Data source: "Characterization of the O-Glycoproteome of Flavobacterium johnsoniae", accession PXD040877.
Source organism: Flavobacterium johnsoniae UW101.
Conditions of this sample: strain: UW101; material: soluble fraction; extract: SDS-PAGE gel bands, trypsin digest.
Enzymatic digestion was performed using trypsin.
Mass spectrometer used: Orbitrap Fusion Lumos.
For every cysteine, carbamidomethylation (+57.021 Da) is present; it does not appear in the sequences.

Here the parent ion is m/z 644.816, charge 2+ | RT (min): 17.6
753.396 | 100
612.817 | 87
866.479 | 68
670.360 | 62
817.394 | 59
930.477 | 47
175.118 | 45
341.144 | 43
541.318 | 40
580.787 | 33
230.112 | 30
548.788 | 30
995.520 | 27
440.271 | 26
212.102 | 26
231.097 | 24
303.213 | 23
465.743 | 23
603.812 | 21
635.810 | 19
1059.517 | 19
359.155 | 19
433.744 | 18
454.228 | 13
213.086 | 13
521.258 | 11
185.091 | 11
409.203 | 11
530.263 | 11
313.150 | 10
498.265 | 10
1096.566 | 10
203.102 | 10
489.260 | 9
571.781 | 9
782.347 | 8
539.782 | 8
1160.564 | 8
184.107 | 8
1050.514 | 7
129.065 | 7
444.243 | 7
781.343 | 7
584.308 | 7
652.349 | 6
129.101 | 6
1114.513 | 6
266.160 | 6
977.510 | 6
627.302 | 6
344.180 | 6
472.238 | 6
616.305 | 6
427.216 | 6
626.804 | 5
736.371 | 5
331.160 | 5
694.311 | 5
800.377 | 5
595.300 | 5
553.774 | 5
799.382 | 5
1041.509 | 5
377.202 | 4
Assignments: 129.065 b2; 175.118 y1; 203.102 TE-CO internal; 212.102 b3-H2O; 213.086 TE-H2O internal; 230.112 b3; 231.097 TE internal; 266.160 HK internal; 303.213 y2; 331.160 a4; 341.144 b4-H2O; 344.180 TEL internal; 359.155 b4; 377.202 y6-CH4SO^2; 409.203 y6^2; 433.744 y7-CH4SO^2; 440.271 y3; 444.243 a5; 454.228 b5-H2O; 465.743 y7^2; 472.238 b5; 498.265 y8-CH4SO^2; 521.258 y8-H2O^2; 530.263 y8^2; 541.318 y4; 548.788 y9-CH4SO^2; 571.781 y9-H2O^2; 580.787 y9^2; 584.308 y10-CH4SO^2; 612.817 precursor-CH4SO^2; 616.305 y10^2; 635.810 precursor-H2O^2; 652.349 y5-H2O; 670.360 y5; 753.396 y6-CH4SO; 799.382 y6-H2O; 817.394 y6; 866.479 y7-CH4SO; 930.477 y7; 995.520 y8-CH4SO; 1041.509 y8-H2O; 1050.514 b10-CH4SO; 1059.517 y8; 1096.566 y9-CH4SO; 1114.513 b10; 1160.564 y9
First choice: GATELM(ox)ETHKR
Chance of being right: 99%
PTMs: oxidation on M6 | Monoisotopic mass: 1287.6241 Da | Protein: Thioredoxin family protein (Fjoh_0571, A5FMG8) | Protein's organism: Flavobacterium johnsoniae | Precursor neutral mass: 1287.617 Da